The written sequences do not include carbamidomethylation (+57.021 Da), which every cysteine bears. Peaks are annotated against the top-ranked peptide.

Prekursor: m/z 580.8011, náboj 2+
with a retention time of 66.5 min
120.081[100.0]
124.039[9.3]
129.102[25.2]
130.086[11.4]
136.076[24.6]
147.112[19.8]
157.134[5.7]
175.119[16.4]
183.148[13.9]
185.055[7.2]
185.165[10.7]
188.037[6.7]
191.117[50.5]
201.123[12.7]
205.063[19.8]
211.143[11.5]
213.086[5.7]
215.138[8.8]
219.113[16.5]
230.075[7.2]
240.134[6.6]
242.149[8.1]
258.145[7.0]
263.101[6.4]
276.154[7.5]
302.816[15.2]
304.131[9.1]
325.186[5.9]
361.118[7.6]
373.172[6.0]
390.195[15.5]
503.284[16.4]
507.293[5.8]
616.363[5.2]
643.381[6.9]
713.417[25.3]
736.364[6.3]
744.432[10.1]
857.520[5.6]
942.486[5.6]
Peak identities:
147.112  y_1
276.154  y_2
390.195  y_3
503.284  y_4
616.363  y_5
713.417  y_6
942.486  y_8
219.113  b_2
129.102  y_1-H2O
130.086  y_1-NH3
258.145  y_2-H2O
373.172  y_3-NH3
191.117  a_2
183.148  int PL-CO
211.143  int PL
230.075  int DN
263.101  int FD
325.186  int NPL
120.081  F immonium
Rank 1: AFDNPLLNEK (confidence 99%)
Modifications: none
Calculated mass: 1159.5873 Da
Bond coverage: 7 of 9
Protein: Hydrogenase formation protein (hypE, B4F2X6)
Protein positions: 29-38
Protein's organism: Proteus mirabilis
Measured neutral mass: 1159.588 Da

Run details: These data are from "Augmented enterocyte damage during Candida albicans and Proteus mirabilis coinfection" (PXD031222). The study covers Candida albicans and Proteus mirabilis HI4320. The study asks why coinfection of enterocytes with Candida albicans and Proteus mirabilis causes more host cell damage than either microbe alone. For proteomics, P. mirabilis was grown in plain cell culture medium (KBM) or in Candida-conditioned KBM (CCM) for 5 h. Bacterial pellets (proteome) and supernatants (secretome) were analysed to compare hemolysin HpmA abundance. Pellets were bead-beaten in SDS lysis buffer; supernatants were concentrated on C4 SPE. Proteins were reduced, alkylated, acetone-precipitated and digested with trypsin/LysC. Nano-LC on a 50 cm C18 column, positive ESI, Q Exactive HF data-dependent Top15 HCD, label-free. The sample: strain: HI4320; medium: KBM cell culture medium; treatment: none (unconditioned medium); time: 5 h. Digested with trypsin. These spectra were measured on Q Exactive HF.